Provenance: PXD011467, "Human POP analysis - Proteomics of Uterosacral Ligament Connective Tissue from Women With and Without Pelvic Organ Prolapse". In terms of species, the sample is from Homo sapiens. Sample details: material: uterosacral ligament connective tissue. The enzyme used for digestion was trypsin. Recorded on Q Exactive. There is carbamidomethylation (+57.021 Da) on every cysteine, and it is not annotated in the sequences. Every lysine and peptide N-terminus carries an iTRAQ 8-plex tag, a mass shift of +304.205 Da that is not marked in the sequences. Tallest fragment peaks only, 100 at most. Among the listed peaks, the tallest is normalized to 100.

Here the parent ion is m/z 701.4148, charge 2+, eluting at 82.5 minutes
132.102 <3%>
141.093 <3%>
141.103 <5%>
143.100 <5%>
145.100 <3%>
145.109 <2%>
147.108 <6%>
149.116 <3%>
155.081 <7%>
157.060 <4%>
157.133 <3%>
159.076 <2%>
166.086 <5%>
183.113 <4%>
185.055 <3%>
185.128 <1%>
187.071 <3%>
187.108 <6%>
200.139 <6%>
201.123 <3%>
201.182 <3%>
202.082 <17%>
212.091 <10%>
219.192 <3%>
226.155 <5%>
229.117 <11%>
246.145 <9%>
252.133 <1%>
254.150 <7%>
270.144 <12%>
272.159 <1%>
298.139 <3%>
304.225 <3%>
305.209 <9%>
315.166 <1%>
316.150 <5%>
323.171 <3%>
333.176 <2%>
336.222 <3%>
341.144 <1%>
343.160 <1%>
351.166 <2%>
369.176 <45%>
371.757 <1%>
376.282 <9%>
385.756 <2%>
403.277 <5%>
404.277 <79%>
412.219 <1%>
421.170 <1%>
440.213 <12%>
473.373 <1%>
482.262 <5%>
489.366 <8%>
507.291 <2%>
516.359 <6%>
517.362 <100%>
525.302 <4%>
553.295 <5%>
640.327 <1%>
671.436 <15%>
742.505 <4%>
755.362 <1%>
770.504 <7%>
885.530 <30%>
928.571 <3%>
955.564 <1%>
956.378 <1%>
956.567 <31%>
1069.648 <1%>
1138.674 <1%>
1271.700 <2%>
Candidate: VLPGVDALSNI (confidence 99%)
PTMs: only the fixed ones
Elemental formula: C56[13C]7H108N15[15N]O19
Precursor error: -2.2 ppm
Share of listed intensity explained: 76%
Cleavages seen: 9 of 10
Protein: Phosphoglycerate kinase 1 (PGK1, P00558)
Residues: 407-417
Taxon: Homo sapiens
Fragment matches: 132.102 y1 | 155.081 internal PG | 157.133 internal AL-CO | 159.076 internal DA-CO | 183.113 internal LS-H2O | 185.128 internal AL | 187.071 internal DA | 201.123 internal LS | 202.082 internal SN | 229.117 y2-NH3 | 246.145 y2 | 254.150 internal PGV | 272.159 internal ALS | 305.209 whole tag | 315.166 y3-H2O | 316.150 y3-NH3 | 333.176 y3 | 343.160 internal GVDA | 369.176 internal PGVD | 376.282 a1 | 404.277 b1 | 440.213 internal PGVDA | 489.366 a2 | 517.362 b2 | 553.295 internal PGVDAL | 671.436 b4 | 742.505 a5 | 770.504 b5 | 885.530 b6 | 928.571 a7 | 956.567 b7 | 1069.648 b8 | 1138.674 b9-H2O